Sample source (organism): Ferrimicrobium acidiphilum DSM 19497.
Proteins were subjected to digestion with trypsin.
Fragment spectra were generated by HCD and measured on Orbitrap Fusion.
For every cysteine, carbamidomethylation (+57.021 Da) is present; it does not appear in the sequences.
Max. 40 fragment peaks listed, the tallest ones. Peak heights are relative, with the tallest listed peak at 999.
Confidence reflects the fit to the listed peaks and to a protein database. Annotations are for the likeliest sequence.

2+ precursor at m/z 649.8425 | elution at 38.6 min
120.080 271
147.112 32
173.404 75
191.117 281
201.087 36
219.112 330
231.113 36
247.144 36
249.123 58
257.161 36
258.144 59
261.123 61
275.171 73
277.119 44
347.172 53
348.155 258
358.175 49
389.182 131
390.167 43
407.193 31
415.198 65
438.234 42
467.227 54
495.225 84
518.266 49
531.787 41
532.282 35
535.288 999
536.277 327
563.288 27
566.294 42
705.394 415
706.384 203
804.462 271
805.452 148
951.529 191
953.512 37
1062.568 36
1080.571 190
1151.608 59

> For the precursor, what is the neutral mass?
Mass (neutral) 1297.670 Da, computed as (m/z − 1.00728) × 2.

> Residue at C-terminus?
K (lysine).

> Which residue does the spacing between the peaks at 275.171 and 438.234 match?
The two peaks differ by 163.063; this matches tyrosine (Y), residue mass 163.063.

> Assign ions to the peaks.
[(147.112, "y1+ +K"), (275.171, "y2+ +Q"), (438.234, "y3+ +Y"), (535.288, "y4+ +P"), (705.394, "y6+ +GI"), (804.462, "y7+ +V"), (951.529, "y8+ +F"), (1080.571, "y9+ +Q[+0.9840]"), (1151.608, "y10+ +A"), (219.112, "b2+ +FA"), (348.155, "b3+ +Q[+0.9840]"), (495.225, "b4+ +F"), (257.161, "y2-H2O+"), (258.144, "y2-NH3+"), (518.266, "y4-NH3+"), (532.282, "y9-NH3++"), (191.117, "a2+"), (467.227, "a4+"), (201.087, "internal-AQ[+0.9840]"), (247.144, "internal-FV"), (249.123, "internal-Q[+0.9840]F-CO"), (261.123, "internal-PY"), (277.119, "internal-Q[+0.9840]F"), (389.182, "internal-PYQ"), (120.080, "F immonium")]

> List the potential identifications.
FAQ[+0.9840]FVGIPYQK 0.99